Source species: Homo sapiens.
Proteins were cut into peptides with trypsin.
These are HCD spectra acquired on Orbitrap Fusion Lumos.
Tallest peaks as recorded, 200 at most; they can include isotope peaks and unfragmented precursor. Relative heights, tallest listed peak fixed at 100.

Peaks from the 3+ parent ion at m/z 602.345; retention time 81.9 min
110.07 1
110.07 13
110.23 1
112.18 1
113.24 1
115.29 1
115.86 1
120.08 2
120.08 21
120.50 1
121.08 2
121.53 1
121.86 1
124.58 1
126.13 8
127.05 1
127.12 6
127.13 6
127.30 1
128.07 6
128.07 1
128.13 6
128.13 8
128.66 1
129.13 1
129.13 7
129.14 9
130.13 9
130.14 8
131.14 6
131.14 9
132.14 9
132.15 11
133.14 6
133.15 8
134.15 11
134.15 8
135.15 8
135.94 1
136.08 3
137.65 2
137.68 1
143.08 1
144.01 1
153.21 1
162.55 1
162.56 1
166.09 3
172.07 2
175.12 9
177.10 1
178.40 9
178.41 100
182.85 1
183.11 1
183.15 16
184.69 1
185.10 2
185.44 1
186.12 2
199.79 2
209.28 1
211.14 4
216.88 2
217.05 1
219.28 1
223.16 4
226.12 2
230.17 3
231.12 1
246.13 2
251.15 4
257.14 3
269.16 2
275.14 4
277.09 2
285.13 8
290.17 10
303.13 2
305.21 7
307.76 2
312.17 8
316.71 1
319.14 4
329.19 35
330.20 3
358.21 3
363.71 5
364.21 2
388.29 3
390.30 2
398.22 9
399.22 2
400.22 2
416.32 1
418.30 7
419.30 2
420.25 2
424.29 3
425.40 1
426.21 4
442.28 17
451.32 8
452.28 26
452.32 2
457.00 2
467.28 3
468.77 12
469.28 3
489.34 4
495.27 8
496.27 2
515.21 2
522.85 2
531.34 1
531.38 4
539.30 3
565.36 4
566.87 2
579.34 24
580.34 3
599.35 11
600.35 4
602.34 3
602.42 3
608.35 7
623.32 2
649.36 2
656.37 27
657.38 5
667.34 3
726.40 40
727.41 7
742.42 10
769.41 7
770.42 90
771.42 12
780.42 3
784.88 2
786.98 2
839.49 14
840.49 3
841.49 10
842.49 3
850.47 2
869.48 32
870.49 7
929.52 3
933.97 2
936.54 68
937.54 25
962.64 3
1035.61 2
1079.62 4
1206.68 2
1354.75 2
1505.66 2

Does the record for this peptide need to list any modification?
Yes, the following: a TMTpro tag on the N-terminus.

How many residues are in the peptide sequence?
13 amino acid residues.

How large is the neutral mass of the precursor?
1804.013 Da, from (m/z − 1.00728) × 3.

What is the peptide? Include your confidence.
[TMTpro]-FFGNVPIFHIPGR
Reliability: very high
Lower-ranked matches: none

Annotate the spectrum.
immonium H (110.07), immonium F (120.08), immonium F isotope (121.08), reporter ion (126.13), reporter ion (127.12), reporter ion (127.13), reporter ion (128.13), reporter ion (128.13), reporter ion (129.13), reporter ion (129.13), reporter ion (129.14), reporter ion (130.13), reporter ion (130.14), reporter ion (131.14), reporter ion (131.14), reporter ion (132.14), reporter ion (132.15), reporter ion (133.14), reporter ion (133.15), reporter ion (134.15), reporter ion (134.15), reporter ion (135.15), int(GN) (172.07), y1 (175.12), int(PI-CO) (183.15), int(PI) (211.14), int(HI-CO) (223.16), int(HI) (251.15), int(FH-CO) (257.14), int(FH) (285.13), y5++ (290.17), intact tag (305.21), y3-NH3 (312.17), int(FGN) (319.14), y3 (329.19), y3 isotope (330.20), int(PIF) (358.21), y6++ (363.71), y6++ isotope (364.21), int(IFH) (398.22), int(IFH) isotope (399.22), y7++ (420.25), a1 (424.29), y4 (442.28), b1 (452.28), y8++ (468.77), y8++ isotope (469.28), int(PIFH) (495.27), int(PIFH) isotope (496.27), y5 (579.34), y5 isotope (580.34), b2 (599.35), b2 isotope (600.35), p+++ (602.34), int(PIFHI) (608.35), b3 (656.37), b3 isotope (657.38), y6 (726.40), y6 isotope (727.41), a4 (742.42), b4 (770.42), b4 isotope (771.42), y7 (839.49), y7 isotope (840.49), a5 (841.49), a5 isotope (842.49), b5 (869.48), b5 isotope (870.49), y8 (936.54), y8 isotope (937.54), y9 (1035.61), b7 (1079.62), y11 (1206.68)

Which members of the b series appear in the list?
b1, b2, b3, b4, b5 and b7.